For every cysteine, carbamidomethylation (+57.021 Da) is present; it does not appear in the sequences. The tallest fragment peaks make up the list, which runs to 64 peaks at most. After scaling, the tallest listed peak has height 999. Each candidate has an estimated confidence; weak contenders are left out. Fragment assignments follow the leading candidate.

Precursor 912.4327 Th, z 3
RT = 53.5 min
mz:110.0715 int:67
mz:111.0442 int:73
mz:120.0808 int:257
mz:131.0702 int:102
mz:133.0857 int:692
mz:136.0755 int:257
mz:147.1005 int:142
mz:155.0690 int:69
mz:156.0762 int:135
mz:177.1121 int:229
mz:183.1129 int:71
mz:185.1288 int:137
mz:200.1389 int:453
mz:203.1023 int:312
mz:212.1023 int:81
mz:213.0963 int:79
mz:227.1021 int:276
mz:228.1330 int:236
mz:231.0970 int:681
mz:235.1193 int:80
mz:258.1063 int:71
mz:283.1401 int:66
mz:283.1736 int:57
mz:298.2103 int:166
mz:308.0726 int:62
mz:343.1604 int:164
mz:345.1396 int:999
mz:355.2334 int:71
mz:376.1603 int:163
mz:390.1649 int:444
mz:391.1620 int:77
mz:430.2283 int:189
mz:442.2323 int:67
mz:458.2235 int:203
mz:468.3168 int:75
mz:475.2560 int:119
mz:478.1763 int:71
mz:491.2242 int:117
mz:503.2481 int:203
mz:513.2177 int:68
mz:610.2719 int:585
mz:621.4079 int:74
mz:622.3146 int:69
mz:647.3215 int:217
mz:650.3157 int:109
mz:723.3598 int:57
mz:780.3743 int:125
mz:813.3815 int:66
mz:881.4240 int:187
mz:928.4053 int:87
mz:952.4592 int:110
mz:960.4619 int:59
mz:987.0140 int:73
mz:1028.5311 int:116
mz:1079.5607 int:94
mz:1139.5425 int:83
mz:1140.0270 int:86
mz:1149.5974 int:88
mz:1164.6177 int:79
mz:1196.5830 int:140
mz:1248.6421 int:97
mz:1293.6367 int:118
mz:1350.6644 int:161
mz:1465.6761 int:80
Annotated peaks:
m/z 156.0762: y1
m/z 213.0963: y2
m/z 376.1603: y3
m/z 513.2177: y4
m/z 610.2719: y5
m/z 723.3598: y6
m/z 780.3743: y7
m/z 881.4240: y8
m/z 952.4592: y9
m/z 1196.5830: y11
m/z 1293.6367: y12
m/z 647.3215: y12^2
m/z 1350.6644: y13
m/z 1465.6761: y14
m/z 1139.5425: y20^2
m/z 231.0970: b2
m/z 345.1396: b3
m/z 458.2235: b4
m/z 960.4619: b8
m/z 203.1023: a2
m/z 430.2283: a4
m/z 200.1389: internal NL-CO
m/z 227.1021: internal PE
m/z 228.1330: internal NL
m/z 235.1193: internal PH
m/z 390.1649: internal PEY
m/z 503.2481: internal LPEY
m/z 650.3157: internal PEYIF
m/z 813.3815: internal PEYIFY
m/z 110.0715: imm(H)
m/z 120.0808: imm(F)
m/z 136.0755: imm(Y)
Ranked matches:
* TENLPEYIFYDGPPFATGLPHYGH	99%
Modified residues: none
Matched intensity: 66%
Backbone bonds with an ion: 17 of 23
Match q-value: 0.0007
Neutral mass: 2734.276 Da
Order not shown by the fragments: T1-E2, P5-I8, F9-Y10, P14-F15

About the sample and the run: Sample: Arabidopsis thaliana. Sample conditions: material: anthers; time: flower stage 12-15; genotype: QQS overexpression (35S:QQS-Flag); extract: anti-FLAG immunoprecipitation. Cleaved with trypsin. Acquired on LTQ with HCD.